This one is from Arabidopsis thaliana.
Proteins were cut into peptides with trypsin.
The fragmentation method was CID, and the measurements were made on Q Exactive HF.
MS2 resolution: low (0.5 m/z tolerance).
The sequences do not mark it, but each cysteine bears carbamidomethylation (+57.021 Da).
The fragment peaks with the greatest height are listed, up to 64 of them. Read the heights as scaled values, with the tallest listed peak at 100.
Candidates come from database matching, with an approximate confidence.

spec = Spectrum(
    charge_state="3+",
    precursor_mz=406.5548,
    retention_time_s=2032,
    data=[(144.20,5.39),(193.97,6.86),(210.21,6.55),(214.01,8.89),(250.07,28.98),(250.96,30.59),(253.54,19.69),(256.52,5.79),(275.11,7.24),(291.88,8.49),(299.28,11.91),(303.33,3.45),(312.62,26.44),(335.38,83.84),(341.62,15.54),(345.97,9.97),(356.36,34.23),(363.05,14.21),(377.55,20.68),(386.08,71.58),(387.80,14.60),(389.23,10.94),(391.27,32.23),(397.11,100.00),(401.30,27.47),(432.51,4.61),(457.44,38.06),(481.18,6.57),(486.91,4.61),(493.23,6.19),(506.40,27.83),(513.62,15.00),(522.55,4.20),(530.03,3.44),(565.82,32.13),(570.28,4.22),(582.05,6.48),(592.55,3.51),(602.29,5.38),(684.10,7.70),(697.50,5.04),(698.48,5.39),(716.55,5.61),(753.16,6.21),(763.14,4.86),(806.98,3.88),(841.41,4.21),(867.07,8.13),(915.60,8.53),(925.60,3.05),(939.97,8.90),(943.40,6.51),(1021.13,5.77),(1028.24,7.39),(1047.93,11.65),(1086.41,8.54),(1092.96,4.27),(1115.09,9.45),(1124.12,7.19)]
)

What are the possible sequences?
GISKYYSGKSK
Confidence: 90%

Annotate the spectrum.
y4^2 210.21, y5^2 253.54, y6^2 335.38, b4 386.08, y10^3 387.80, b7-H2O^2 391.27, y8^2 481.18, y5 506.40

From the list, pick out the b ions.
b4.

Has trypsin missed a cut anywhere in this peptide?
Cleavage did not occur after K4 and K9; the total is 2.

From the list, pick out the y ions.
y4, y5, y6, y8 and y10.